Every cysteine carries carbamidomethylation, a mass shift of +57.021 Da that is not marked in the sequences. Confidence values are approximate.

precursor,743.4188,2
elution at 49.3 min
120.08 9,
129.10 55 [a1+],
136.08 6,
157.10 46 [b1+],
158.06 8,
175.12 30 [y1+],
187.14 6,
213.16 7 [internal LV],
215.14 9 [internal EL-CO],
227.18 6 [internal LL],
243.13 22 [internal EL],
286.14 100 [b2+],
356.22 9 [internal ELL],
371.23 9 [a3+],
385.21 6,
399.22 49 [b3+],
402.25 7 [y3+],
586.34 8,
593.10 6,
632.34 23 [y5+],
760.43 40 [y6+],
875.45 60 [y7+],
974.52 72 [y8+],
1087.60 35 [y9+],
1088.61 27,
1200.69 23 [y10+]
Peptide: (carb)-IELLVDKTENLR
Est. probability: 85%
Runners-up: other (confidence 15%)
Modified residues: carbamylation on the N-terminus; Matched intensity: 89%; Bonds covered: 9 of 11

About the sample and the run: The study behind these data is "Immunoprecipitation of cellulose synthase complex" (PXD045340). The sample was prepared from Arabidopsis thaliana. The study looks for proteins that interact with the cellulose synthase complex in Arabidopsis. It uses GFP-Trap co-immunoprecipitation from seedlings expressing YFP-CESA6 as bait, with a plasma membrane marker, LTi6b-GFP, as the control, followed by LC-MS/MS. Experimental condition: material: seedlings; genotype: expressing LTi6b-GFP; treatment: control bait LTi6b-GFP; time: 10 days old; extract: GFP-Trap immunoprecipitation, on-bead trypsin digest. Proteolysis: trypsin. Setup: Q Exactive, HCD.